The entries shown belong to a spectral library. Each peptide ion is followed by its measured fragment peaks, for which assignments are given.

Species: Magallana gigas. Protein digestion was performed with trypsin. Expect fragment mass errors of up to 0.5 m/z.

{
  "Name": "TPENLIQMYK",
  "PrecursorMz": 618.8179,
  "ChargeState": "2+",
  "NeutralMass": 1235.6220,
  "mz": [199.2, 272.3, 310.3, 441.3, 483.5, 511.1, 518.4, 540.4, 555.3, 568.4, 569.3, 585.6, 588.4, 595.5, 596.5, 600.4, 601.4, 606.4, 607.2, 609.1, 610.0, 682.4, 718.4, 750.4, 795.5, 796.5, 803.1, 804.2, 805.4, 893.5, 909.5, 910.4, 965.5, 994.6, 1007.5, 1008.5, 1009.5, 1038.5, 1088.5, 1090.5],
  "h": [12, 13, 11, 16, 25, 28, 13, 30, 14, 79, 38, 12, 11, 14, 15, 47, 49, 14, 18, 61, 100, 39, 17, 12, 18, 13, 35, 13, 12, 16, 30, 13, 25, 11, 11, 30, 19, 22, 16, 11],
  "annotation": ["b2", "", "y2 or b3-18", "y3", "", "", "", "", "b5", "y9^2", "", "", "", "", "", "", "", "", "", "", "parent-18^2", "y5", "", "", "y6", "b7", "", "", "", "", "y7 or b8-18", "", "", "", "", "", "", "y8", "", "b9"]
}
Probability: 99%